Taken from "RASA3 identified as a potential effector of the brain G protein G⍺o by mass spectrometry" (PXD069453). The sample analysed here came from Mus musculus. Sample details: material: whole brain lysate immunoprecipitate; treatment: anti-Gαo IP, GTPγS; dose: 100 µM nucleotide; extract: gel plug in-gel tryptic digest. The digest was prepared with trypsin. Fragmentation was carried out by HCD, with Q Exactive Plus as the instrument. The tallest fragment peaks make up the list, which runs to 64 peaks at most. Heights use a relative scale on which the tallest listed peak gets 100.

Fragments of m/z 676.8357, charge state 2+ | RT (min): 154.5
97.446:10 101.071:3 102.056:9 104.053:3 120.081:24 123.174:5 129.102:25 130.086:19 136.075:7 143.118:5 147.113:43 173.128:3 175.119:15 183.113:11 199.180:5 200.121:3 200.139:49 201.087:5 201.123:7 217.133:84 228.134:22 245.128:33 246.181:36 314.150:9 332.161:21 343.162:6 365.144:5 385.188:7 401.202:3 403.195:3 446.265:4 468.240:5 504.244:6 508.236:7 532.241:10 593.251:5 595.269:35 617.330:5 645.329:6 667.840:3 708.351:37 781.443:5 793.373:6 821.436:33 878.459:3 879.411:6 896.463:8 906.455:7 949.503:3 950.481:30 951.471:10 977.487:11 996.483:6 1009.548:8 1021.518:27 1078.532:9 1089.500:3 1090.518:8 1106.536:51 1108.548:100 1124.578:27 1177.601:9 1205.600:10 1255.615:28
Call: PFSAELLSAMMR [firm, 99%]
Modifications: none | Calculated mass: 1351.6628 Da | Error: -4.4 ppm | Explained intensity: 56% | Cleavages seen: 9 of 11 | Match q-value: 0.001 | Protein match: Guanine nucleotide-binding protein G(o) subunit alpha (Gnao1, P18872) | Taxon: Mus musculus | Neutral mass: 1351.657 Da | Specificity: one end was not made by the enzyme | Residues whose order the peaks leave open: A9-M11
Explained peaks: 102.06 (Imm-E) | 104.05 (Imm-M) | 120.08 (Imm-F) | 173.13 (internal LS-CO) | 175.12 (y1+) | 183.11 (internal LS-H2O) | 201.09 (internal AE) | 201.12 (internal LS) | 217.13 (a2+) | 245.13 (b2+) | 314.15 (b3-H2O+) | 332.16 (b3+) | 385.19 (b4-H2O+) | 401.20 (internal SAEL) | 403.20 (b4+) | 504.24 (a5+) | 508.24 (y4+) | 532.24 (b5+) | 595.27 (y5+) | 617.33 (a6+) | 645.33 (b6+) | 667.84 (precursor-H2O++) | 708.35 (y6+) | 821.44 (y7+) | 950.48 (y8+) | 1021.52 (y9+) | 1108.55 (y10+) | 1255.62 (y11+)